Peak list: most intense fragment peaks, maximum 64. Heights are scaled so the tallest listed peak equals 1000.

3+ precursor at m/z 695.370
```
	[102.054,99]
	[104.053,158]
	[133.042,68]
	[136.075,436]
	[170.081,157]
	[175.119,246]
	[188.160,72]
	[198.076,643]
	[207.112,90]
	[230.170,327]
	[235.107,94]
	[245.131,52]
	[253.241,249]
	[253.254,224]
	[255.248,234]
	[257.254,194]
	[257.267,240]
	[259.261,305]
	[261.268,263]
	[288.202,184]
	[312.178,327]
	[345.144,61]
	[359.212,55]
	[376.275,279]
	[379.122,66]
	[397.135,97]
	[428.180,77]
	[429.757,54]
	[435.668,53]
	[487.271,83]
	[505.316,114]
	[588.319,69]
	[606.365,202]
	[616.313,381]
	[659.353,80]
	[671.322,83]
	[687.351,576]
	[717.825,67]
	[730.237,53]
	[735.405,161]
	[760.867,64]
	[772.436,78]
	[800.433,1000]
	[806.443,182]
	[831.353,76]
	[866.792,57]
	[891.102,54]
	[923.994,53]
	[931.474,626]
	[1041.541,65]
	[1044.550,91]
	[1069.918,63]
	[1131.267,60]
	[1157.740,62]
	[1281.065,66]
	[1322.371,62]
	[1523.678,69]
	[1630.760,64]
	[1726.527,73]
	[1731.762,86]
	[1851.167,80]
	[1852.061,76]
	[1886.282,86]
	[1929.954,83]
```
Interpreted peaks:
376.275	y1
505.316	y2
606.365	y3
735.405	y4
806.443	y5
359.212	b1
487.271	b2
616.313	b3
687.351	b4
800.433	b5
931.474	b6
1044.550	b7
588.319	a3
659.353	a4
772.436	a5
207.112	int AY-CO
235.107	int AY
245.131	int LM
102.054	imm. E
104.053	imm. M
136.075	imm. Y
230.170	whole tag
Matches:
1. [TMT6plex]-EQEALMLAYAETEK[TMT6plex], firm
Formula: C86[13C]8H152N18[15N]2O30S
Share of listed intensity explained: 50%
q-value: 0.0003
From protein: DnaJ homolog subfamily A member 3 (MGAL_10B015214, A0A8B6CJH6)
Residues: 420-433
Protein's organism: Mytilus galloprovincialis
Measured neutral mass: 2083.088 Da

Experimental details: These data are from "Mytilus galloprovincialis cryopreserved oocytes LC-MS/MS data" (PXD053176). The sample was sourced from Mytilus galloprovincialis. Proteolysis was carried out with trypsin. These spectra were measured on LTQ Orbitrap Elite.